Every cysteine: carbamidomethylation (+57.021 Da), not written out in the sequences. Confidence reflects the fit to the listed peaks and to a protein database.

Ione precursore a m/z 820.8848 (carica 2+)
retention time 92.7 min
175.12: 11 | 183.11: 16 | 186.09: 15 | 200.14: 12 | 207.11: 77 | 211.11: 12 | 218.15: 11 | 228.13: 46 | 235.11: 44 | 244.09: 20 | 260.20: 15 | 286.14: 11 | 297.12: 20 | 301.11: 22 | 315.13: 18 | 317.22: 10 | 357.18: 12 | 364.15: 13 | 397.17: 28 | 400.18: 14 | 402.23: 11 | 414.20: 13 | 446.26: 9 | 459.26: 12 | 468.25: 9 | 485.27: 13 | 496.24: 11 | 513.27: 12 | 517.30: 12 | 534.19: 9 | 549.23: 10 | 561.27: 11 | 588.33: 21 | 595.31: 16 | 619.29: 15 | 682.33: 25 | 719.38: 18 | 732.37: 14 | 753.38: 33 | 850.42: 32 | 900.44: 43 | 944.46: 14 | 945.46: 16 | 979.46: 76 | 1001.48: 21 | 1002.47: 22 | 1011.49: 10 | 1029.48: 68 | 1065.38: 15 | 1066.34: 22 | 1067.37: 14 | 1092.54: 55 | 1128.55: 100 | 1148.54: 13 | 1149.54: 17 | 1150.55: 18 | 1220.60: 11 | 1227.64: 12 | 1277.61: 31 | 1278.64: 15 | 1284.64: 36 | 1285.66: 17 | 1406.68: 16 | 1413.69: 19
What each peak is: 200.14: y2-H2O | 207.11: a2 | 218.15: y2 | 235.11: b2 | 297.12: internal EGQ-H2O | 315.13: internal EGQ | 317.22: y3 | 364.15: b3 | 446.26: y4 | 517.30: y5 | 549.23: b5 | 588.33: y6 | 719.38: y7 | 850.42: y8 | 979.46: y9 | 1092.54: y10 | 1220.60: y11 | 1277.61: y12
Peptide call: AYEGQIEMMAAEVAK
Certainty: firm
Precursor error: -2.2 ppm
Cleavages seen: 12 of 14
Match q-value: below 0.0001
Organism: Cricetulus griseus
Order taken from the database: A1-Y2, A14-K15
Apparently also in the isolation window: LNEGVVEFASYGDLK (2+), giving 228.13: b2 | 260.20: y2 | 357.18: b3 | 414.20: b4 | 513.27: b5 | 595.31: y5 | 753.38: y7 | 900.44: y8 | 1029.48: y9 | 1128.55: y10 | 1413.69: y13

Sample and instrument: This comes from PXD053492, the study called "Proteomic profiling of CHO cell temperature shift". The biological source of the sample is Cricetulus griseus. The sample: strain: CHO-K1 (monoclonal antibody producing); material: cells; medium: SFM-II; treatment: temperature shift to 31 °C. Enzyme used for proteolysis: trypsin. Instrument and fragmentation method: Orbitrap Eclipse, HCD.